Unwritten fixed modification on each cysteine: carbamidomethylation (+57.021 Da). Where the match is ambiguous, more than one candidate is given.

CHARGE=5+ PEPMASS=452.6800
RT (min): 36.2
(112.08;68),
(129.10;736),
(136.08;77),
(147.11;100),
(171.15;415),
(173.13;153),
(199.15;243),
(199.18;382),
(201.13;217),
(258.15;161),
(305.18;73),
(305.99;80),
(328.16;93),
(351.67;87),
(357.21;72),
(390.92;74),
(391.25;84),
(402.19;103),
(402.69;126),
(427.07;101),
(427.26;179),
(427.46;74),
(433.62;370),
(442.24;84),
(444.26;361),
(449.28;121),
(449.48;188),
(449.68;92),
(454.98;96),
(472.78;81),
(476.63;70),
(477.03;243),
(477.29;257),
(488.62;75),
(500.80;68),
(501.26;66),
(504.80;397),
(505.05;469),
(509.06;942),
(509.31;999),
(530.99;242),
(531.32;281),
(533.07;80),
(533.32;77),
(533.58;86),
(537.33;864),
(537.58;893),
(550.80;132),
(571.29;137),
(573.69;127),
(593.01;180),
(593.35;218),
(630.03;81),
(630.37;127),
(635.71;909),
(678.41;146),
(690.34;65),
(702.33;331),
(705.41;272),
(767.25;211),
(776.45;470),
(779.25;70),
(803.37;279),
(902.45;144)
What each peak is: 147.11 [y1]; 390.92 [y9^3]; 433.62 [y10^3]; 476.63 [y11^3]; 530.99 [y12^3]; 573.69 [y13^3]; 635.71 [y15^3]; 678.41 [y16^3]; 129.10 [y1-18]; 199.18 [a2]; 449.28 [p-17^5]; 136.08 [Y immonium]; 391.25 [y9^3 M+1]; 449.48 [p-17^5 M+1]; 449.68 [p-17^5 M+2]; 531.32 [y12^3 M+1]
Candidates, best first:
1. LIKGEKYEKRIERLSIRK, 90%
Formula: C101H179N31O27
Calculated monoisotopic mass: 2258.3587 Da
Explained intensity: 26%
Observed mass: 2258.364 Da
Stretches of unproven order: G4-E5, R10-R17

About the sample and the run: Material from Homo sapiens was analysed. Proteolysis was carried out with trypsin. Fragmentation: HCD.